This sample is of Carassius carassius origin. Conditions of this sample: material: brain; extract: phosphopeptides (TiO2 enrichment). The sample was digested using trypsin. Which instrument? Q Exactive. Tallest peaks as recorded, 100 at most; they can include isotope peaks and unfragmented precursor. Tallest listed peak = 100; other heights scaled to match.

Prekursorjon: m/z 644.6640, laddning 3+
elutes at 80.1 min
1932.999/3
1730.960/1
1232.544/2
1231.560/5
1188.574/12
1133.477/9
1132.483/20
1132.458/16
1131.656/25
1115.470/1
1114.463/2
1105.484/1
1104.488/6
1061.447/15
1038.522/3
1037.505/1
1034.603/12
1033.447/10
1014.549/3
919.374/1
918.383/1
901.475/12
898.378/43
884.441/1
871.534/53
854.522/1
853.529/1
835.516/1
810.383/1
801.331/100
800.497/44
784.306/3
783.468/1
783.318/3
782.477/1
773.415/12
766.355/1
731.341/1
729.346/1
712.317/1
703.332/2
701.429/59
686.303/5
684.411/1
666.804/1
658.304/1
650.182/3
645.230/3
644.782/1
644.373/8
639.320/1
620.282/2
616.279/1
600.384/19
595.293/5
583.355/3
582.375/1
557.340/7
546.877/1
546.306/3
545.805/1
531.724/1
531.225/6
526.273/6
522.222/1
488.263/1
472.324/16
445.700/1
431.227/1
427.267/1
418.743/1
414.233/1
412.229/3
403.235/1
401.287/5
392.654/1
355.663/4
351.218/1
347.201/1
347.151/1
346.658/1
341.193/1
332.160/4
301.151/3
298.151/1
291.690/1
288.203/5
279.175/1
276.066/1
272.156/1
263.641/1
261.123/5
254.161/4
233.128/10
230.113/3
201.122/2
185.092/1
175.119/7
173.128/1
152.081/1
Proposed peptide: RPSANC(cam)DPYAVTQALIR
How sure: 0.99
Modifications: carbamidomethylation on C6
Formula: C82H134N26O26S
Monoisotopic mass: 1930.9683 Da
Error: +1.0 ppm
Cleavages seen: 15 of 16
Neutral mass: 1930.970 Da
Order taken from the database: R1-P2
Ion assignments:
173.13: internal-VT-CO
175.12: y1
185.09: internal-PS
201.12: internal-VT
230.11: internal-TQ
233.13: internal-PY-CO
254.16: b2
261.12: internal-PY
263.64: b5 2+
276.07: internal-C(cam)D
288.20: y2
301.15: internal-TQA
332.16: internal-PYA
341.19: b3
351.22: y6 2+
392.65: b7-NH3 2+
401.29: y3
412.23: b4
414.23: internal-TQAL
427.27: y8-H2O 2+
431.23: internal-PYAV
472.32: y4
522.22: b9-H2O 2+
526.27: b5
531.23: b9 2+
531.72: b9 2+ isotope
583.36: y5-NH3
600.38: y5
616.28: b11 2+
645.23: internal-PSANC(cam)D
658.30: a6
666.80: b12 2+
684.41: y6-NH3
686.30: b6
701.43: y6
766.36: b14 2+
783.32: b7-H2O
783.47: y7-NH3
784.31: b7-NH3
800.50: y7
801.33: b7
853.53: y8-H2O
871.53: y8
898.38: b8
1033.45: a9
1034.60: y9
1061.45: b9
1104.49: a10
1105.48: a10 isotope
1114.46: b10-H2O
1115.47: b10-H2O isotope
1131.66: y10
1132.48: b10
1133.48: b10 isotope
1231.56: b11